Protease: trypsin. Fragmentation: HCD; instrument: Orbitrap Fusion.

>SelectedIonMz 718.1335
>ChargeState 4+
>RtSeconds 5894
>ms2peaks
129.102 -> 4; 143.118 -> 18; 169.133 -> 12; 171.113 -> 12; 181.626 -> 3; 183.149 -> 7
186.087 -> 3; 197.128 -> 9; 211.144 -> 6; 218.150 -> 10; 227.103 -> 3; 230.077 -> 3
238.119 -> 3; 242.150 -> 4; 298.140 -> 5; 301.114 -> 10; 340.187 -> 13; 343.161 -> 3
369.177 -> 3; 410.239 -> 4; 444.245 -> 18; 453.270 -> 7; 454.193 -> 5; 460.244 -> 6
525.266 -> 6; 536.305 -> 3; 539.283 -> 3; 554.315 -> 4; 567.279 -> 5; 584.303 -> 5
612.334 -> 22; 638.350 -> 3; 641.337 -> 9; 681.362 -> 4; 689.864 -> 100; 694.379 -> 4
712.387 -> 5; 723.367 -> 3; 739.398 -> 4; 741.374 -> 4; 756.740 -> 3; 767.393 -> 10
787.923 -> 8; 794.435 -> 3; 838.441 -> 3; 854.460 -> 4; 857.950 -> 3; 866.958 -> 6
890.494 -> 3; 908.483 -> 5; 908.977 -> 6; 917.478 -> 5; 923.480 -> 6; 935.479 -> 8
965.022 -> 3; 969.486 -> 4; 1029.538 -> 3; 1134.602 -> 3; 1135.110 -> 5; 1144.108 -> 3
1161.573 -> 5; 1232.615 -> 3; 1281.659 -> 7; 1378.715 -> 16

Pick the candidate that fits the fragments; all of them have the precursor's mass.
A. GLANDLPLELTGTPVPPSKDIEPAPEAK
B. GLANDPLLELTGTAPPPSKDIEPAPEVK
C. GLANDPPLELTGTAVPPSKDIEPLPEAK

A. Matched ions (b and y): 22 for A, 9 for B and 4 for C.

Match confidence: high
Ion assignments:
y2	218.15
y4	444.25
y6	612.33
y7	741.37
y8	854.46
y9	969.49
y12	1281.66
y12++	641.34
y13	1378.72
y13++	689.86
y13+++	460.24
y14++	739.40
y15++	787.92
y16++	838.44
y17++	866.96
y18++	917.48
b2	171.11
b3	242.15
b6	584.30
b7	681.36
b8	794.44
b9	923.48
y1-H2O	129.10
y7-H2O	723.37
y17-H2O++	857.95
y18-H2O++	908.48
y18-NH3++	908.98
y19-H2O++	965.02
y20-H2O++	1029.54
y22-H2O++	1134.60
y22-NH3++	1135.11
b5-NH3	454.19
b6-NH3	567.28
a2	143.12
PV-CO internal	169.13
LP-CO internal	183.15
AN internal	186.09
PV internal	197.13
LP internal	211.14
EP internal	227.10
ND internal	230.08
EPA internal	298.14
AND internal	301.11
PLE internal	340.19
NDL internal	343.16
APEA internal	369.18
PPSK internal	410.24
LPLE internal	453.27
PPSKD internal	525.27
PLELT internal	554.32
PPSKDI internal	638.35